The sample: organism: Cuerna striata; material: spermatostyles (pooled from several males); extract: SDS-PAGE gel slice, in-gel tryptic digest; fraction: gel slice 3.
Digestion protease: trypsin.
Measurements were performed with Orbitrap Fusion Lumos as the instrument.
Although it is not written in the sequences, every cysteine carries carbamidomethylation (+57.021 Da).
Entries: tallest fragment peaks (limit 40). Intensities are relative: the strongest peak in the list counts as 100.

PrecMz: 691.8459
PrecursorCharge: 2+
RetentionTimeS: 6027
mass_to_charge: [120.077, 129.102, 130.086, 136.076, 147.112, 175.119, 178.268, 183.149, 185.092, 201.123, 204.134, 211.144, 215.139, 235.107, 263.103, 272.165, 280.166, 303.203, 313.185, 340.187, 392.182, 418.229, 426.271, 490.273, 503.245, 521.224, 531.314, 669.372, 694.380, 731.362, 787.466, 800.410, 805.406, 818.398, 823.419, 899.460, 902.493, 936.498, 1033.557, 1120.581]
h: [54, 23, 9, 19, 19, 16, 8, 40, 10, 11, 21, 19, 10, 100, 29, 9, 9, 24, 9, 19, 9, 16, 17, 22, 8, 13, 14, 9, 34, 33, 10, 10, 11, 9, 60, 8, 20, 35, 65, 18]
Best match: DFSPIEYLDVGK, almost certain, 99%
Molecular formula: C64H95N13O21
Error: +0.5 ppm
Bonds covered: 10 of 11
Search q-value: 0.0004
Source protein: Cytosol aminopeptidase (g.23098, A0A1B6G7K8)
Neutral mass: 1381.677 Da
Specificity: one end was not made by the enzyme
Stretches of unproven order: D1-F2
Peak assignments:
| m/z | ion |
|---|---|
| 129.102 | y1-18 |
| 130.086 | y1-17 |
| 136.076 | imm Y |
| 147.112 | y1 |
| 183.149 | int PI-28 |
| 185.092 | int SP |
| 204.134 | y2 |
| 211.144 | int PI |
| 235.107 | a2 |
| 263.103 | b2 |
| 303.203 | y3 |
| 340.187 | int PIE |
| 392.182 | int YLD |
| 418.229 | y4 |
| 521.224 | int EYLD |
| 531.314 | y5 |
| 694.380 | y6 |
| 731.362 | int PIEYLD |
| 805.406 | y7-18 |
| 823.419 | y7 |
| 936.498 | y8 |
| 1033.557 | y9 |
| 1120.581 | y10 |